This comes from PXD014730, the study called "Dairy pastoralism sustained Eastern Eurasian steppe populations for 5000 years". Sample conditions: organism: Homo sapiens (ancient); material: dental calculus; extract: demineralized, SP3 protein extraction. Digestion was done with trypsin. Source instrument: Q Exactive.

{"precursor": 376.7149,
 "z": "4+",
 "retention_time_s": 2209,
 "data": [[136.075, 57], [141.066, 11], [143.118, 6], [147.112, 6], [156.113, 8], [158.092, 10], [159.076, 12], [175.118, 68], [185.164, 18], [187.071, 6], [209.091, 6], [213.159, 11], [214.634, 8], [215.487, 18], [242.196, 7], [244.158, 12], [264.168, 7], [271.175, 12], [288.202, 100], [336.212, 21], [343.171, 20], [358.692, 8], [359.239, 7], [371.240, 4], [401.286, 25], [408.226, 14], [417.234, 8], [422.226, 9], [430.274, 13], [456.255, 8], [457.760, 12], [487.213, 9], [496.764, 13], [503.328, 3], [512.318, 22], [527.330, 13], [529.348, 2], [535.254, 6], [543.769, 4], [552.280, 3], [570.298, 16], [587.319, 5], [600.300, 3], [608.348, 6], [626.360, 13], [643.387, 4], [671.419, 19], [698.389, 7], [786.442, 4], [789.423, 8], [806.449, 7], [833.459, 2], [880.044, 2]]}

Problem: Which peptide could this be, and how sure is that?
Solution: GERINKYNQLLR
Match probability: 99%

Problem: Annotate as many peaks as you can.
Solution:
136.075 → imm Y
158.092 → y1-17
159.076 → a2
175.118 → y1
187.071 → b2
271.175 → y2-17
288.202 → y2
343.171 → b3
401.286 → y3
422.226 → b7-18^2
456.255 → b4
512.318 → y4-17
529.348 → y4
543.769 → b9-17^2
552.280 → b9^2
570.298 → b5
626.360 → y5-17
643.387 → y5
698.389 → b6
789.423 → y6-17
806.449 → y6

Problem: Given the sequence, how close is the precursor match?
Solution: Taking 376.7152 as the calculated m/z, the error equals -0.8 ppm.

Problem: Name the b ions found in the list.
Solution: b2, b3, b4, b5, b6 and b9.

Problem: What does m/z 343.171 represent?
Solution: The signal at m/z 343.171 is annotated b3: the first 3 residues (GER), charge 1+.